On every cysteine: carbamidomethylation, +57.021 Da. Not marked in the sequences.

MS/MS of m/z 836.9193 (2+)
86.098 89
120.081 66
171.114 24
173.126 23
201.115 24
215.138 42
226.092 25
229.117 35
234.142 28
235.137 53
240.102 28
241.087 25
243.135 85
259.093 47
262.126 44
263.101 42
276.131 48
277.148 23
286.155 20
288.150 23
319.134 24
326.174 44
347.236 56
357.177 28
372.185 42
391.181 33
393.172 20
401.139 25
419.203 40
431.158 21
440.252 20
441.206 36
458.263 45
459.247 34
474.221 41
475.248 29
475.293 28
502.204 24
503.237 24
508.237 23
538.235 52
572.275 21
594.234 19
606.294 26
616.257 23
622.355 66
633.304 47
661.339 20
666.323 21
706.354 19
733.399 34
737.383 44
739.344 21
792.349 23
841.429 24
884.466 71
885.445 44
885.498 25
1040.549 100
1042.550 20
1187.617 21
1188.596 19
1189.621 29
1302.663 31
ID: IEENFGVFDFQLSK, almost certain, 99%
Modified residues: none | Formula: C78H113N17O24 | Bonds covered: 10 of 13 | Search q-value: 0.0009 | Measured neutral mass: 1671.824 Da | Residues the ladder does not order: I1-E2, G6-V7, S13-K14
What each peak is: 86.10 imm L/I, 120.08 imm F, 215.14 a2+, 234.14 y2+, 243.14 b2+, 347.24 y3+, 372.19 b3+, 419.20 internal-GVFD, 458.26 y4-NH3+, 475.29 y4+, 538.24 internal-FDFQ, 616.26 b5-NH3+, 622.36 y5+, 633.30 b5+, 737.38 y6+, 884.47 y7+, 1040.55 y9+, 1187.62 y10+

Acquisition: Organism of origin: Schistosoma haematobium. Conditions of this sample: run type: fraction series; strain: Egyptian strain; extract: OFFGEL fraction, trypsin digest; fraction: 4. The peptides result from digestion with trypsin. The data come from TripleTOF 5600.